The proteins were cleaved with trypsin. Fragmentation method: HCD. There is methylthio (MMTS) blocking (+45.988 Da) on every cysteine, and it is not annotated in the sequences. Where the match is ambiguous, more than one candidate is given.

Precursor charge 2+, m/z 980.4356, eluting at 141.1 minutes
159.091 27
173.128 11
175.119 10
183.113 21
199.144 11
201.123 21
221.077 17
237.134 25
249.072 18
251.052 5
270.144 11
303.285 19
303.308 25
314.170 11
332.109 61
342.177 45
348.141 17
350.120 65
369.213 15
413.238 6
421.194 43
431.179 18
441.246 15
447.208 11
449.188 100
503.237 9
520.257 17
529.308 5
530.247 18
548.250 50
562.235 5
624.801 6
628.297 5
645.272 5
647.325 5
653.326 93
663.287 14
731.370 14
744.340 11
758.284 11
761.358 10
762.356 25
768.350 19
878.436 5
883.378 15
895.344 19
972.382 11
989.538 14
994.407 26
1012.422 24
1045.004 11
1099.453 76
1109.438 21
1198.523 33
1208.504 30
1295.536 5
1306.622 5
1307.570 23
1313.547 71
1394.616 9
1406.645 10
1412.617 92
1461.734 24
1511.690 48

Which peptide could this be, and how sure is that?
#1 VTCVVVDVSEDDPDVHVS (confident)

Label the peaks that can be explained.
a2 173.128
b2-H2O 183.113
int. VV 199.144
b2 201.123
int. CV-CO 221.077
int. VH 237.134
int. CV 249.072
int. TC 251.052
int. VVD 314.170
b3-H2O 332.109
y3 342.177
int. CVV 348.141
b3 350.120
int. VVVD 413.238
a4 421.194
b4-H2O 431.179
y4 441.246
int. CVVV 447.208
b4 449.188
b5-H2O 530.247
b6 647.325
y6 653.326
b7-H2O 744.340
b7 762.356
y7 768.350
y8 883.378
y9-H2O 994.407
y9 1012.422
y10 1099.453
y11 1198.523
y12-H2O 1295.536
y12 1313.547
y13-H2O 1394.616
y13 1412.617
y14 1511.690

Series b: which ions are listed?
b2, b3, b4, b6 and b7.

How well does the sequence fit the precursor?
By calculation the m/z is 980.4373, which means an error of -1.8 ppm.